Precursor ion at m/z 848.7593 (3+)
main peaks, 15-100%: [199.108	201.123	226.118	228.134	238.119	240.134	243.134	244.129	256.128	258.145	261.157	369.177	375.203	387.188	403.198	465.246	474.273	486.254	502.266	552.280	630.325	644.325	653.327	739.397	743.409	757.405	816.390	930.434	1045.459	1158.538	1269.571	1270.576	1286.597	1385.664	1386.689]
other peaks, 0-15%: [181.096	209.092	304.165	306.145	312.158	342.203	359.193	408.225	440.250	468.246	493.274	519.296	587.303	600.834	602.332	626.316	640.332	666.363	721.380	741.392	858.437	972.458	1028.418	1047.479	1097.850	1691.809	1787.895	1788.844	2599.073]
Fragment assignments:
| m/z | ion |
|---|---|
| 261.16 | y2 |
| 408.23 | y3 |
| 465.25 | y4 |
| 552.28 | y5 |
| 653.33 | y6 |
| 816.39 | y7 |
| 930.43 | y8 |
| 1045.46 | y9 |
| 1158.54 | y10 |
| 1286.60 | y11 |
| 1385.66 | y12 |
| 258.15 | b3 |
| 387.19 | b4 |
| 486.25 | b5 |
| 587.30 | b6 |
| 644.33 | b7 |
| 757.41 | b8 |
| 244.13 | y2-NH3 |
| 1028.42 | y9-NH3 |
| 1269.57 | y11-NH3 |
| 240.13 | b3-H2O |
| 369.18 | b4-H2O |
| 468.25 | b5-H2O |
| 626.32 | b7-H2O |
| 739.40 | b8-H2O |
| 359.19 | a4 |
| 181.10 | int(PT-H2O) |
| 199.11 | int(PT) |
| 201.12 | int(SL) |
| 228.13 | int(VQ) |
| 238.12 | int(PTG-H2O) |
| 243.13 | int(LE) |
| 256.13 | int(PTG) |
| 304.17 | int(GFV) |
| 306.15 | int(TGF) |
| 342.20 | int(LEV) |
| 375.20 | int(FVQ) |
| 403.20 | int(PTGF) |
| 502.27 | int(PTGFV) |
| 630.33 | int(PTGFVQ) |
| 1270.58 | y11-NH3 isotope |
| 1386.69 | y12 isotope |
Rank 1: GSLEVTGIPTGFVQLDNYTSGFNK (prob. 0.99)
Calculated monoisotopic mass: 2543.2544 Da; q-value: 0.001; Protein match: Replicative DNA helicase DnaB (dnaB, O25916); Location: 172-195; Species: Helicobacter pylori; Observed mass: 2543.256 Da

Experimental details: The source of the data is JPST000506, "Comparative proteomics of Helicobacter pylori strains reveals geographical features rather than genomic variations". The sample was digested using trypsin.